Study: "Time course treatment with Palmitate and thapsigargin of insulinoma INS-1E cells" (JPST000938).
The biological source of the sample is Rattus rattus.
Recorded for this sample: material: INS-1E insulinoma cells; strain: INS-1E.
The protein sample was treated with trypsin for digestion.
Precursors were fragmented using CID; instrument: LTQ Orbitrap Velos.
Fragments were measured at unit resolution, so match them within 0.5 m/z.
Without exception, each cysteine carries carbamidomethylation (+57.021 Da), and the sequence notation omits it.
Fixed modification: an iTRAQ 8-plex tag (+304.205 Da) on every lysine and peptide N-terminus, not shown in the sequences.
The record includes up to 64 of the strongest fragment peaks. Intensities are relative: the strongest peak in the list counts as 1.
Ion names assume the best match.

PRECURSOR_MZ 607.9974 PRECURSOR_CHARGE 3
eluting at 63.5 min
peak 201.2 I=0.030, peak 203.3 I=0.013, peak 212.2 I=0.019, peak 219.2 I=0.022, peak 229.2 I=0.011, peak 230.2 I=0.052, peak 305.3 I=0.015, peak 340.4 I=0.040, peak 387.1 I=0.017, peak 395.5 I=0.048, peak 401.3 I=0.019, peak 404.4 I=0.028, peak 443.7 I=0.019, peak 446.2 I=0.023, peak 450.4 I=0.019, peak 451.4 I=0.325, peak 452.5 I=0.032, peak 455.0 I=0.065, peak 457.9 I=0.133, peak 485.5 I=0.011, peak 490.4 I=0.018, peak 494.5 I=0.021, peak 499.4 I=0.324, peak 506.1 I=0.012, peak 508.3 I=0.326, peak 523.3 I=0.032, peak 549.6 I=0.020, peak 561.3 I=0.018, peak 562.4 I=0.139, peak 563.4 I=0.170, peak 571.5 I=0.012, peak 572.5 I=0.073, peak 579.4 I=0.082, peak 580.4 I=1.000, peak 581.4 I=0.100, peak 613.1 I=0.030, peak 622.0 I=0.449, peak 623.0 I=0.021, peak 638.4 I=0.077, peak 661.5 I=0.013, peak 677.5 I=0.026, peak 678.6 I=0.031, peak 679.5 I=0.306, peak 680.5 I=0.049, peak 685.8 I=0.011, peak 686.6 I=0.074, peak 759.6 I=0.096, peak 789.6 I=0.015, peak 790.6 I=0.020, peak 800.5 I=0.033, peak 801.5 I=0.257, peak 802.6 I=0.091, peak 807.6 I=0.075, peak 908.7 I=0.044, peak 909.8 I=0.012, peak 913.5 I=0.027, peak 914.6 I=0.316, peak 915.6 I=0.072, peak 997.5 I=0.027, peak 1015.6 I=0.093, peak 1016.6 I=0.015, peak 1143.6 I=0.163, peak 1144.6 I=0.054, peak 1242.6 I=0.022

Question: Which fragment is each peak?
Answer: y1 at 451.4, y2 at 580.4, y3 at 679.5, y3^2 at 340.4, y4 at 807.6, y4^2 at 404.4, y5 at 908.7, y5^2 at 455.0, b1 at 523.3, b2 at 638.4, b3 at 801.5, b4 at 914.6, b4^2 at 457.9, b5 at 1015.6, b5^2 at 508.3, b6 at 1143.6, b6^2 at 572.5, b7 at 1242.6, b7^2 at 622.0, b8^2 at 686.6, y2-H2O at 562.4, y4-H2O^2 at 395.5, b5-H2O at 997.5, b5-H2O^2 at 499.4, b8-H2O^2 at 677.5, y2-NH3 or b6-H2O^2 at 563.4, y1 13C at 452.5, y2 13C at 581.4, y3 13C at 680.5, b3 13C at 802.6, y5 13C at 909.8, b4 13C at 915.6, b5 13C at 1016.6, b6 13C at 1144.6

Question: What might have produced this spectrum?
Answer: W[Dioxidation]DYLTQVEK (confidence 0.90)

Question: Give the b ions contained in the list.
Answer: b1, b2, b3, b4, b5, b6, b7 and b8.

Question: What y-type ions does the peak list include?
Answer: y1, y2, y3, y4 and y5.

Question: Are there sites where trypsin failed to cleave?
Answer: Count: 0.

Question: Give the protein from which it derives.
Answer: Calcyclin-binding protein (Cacybp, Q6AYK6, Rattus norvegicus), residues 164 to 172.